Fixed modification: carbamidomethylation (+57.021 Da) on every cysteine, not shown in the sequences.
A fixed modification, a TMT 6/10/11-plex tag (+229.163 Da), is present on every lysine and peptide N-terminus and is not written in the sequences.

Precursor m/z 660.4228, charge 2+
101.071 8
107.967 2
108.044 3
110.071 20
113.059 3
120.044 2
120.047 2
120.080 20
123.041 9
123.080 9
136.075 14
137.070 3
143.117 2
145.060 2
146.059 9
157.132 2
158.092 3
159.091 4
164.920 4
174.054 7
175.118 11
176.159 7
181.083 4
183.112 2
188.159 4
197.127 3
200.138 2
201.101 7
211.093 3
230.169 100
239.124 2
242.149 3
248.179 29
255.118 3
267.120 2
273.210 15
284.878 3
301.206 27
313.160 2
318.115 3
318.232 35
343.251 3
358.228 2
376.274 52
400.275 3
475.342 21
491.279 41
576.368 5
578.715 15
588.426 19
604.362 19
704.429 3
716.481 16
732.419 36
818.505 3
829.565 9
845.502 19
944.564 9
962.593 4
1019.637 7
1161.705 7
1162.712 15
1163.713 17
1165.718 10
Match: AW[Trp->Kynurenin]LQLVK, probability 90%
Modified residues: oxidation to kynurenine on W2; Molecular formula: C57[13C]8H108N12[15N]2O14; Matched intensity: 56%; Bond coverage: 6 of 6; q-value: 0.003; Taxon: Mus musculus
Fragment assignments: 101.07 [imm Q] | 159.09 [imm W] | 230.17 [cleaved tag] | 242.15 [int. LQ] | 273.21 [a1] | 301.21 [b1] | 376.27 [y1] | 475.34 [y2] | 491.28 [b2] | 576.37 [a3] | 588.43 [y3] | 604.36 [b3] | 704.43 [a4] | 716.48 [y4] | 732.42 [b4] | 829.57 [y5] | 845.50 [b5] | 944.56 [b6] | 1019.64 [y6]

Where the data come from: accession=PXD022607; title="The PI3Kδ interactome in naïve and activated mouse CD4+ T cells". Derived from Mus musculus. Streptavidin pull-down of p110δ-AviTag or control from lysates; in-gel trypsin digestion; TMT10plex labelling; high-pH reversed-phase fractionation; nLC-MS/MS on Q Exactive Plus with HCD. Sample conditions: material: CD4+ T cell blasts; extract: streptavidin affinity purification; mixed: p110δ-AviTag vs control pull-down, unstimulated vs TCR-stimulated. Cleaved with trypsin. Acquisition details: instrument Q Exactive Plus, fragmentation HCD.